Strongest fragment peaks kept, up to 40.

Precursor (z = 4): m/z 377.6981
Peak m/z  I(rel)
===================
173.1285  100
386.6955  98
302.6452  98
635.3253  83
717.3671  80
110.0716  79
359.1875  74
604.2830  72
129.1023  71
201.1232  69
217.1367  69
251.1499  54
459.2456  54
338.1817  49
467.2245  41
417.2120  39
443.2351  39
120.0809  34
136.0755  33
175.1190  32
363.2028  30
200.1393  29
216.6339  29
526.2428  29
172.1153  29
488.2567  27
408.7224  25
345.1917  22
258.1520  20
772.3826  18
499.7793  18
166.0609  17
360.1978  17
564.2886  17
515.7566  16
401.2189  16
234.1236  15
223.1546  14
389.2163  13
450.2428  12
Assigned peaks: 175.1190 -> y1; 338.1817 -> y2; 467.2245 -> y3; 604.2830 -> y4; 302.6452 -> y4^2; 717.3671 -> y5; 359.1875 -> y5^2; 408.7224 -> y6^2; 459.2456 -> y7^2; 200.1393 -> b2; 363.2028 -> b3; 450.2428 -> y7-18^2; 515.7566 -> y8-18^2; 564.2886 -> y9-18^2; 345.1917 -> b3-18; 173.1285 -> TV-28 internal; 201.1232 -> TV internal; 223.1546 -> LH-28 internal; 251.1499 -> LH internal; 389.2163 -> KYP internal; 110.0716 -> immonium H; 136.0755 -> immonium Y
Sequence: AKYPMTVLHEYR
Confidence: 99%
Modified residues: none
Formula: C69H106N18O18S
Mass error: -1.3 ppm
Matched intensity: 60%
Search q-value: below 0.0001
Source protein: Ppx/GppA phosphatase (Pden_1303, A1B1L4)
Residues: 239-250
Taxon: Paracoccus denitrificans
Order taken from the database: A1-K2, P4-M5
Another precursor seems to contribute: MILHFQNAR, charge 3, m/z 377.20; its peaks: 360.1978 -> y3; 488.2567 -> y4; 635.3253 -> y5; 772.3826 -> y6

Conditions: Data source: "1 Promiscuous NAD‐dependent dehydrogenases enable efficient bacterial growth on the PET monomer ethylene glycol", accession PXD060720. Sample source (organism): Paracoccus denitrificans SD1. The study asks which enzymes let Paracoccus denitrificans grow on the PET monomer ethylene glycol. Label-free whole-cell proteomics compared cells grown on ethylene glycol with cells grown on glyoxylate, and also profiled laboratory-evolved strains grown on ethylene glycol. Experimental condition: material: cells. Enzymatic digestion was performed using trypsin. These are HCD spectra acquired on Orbitrap Exploris 480.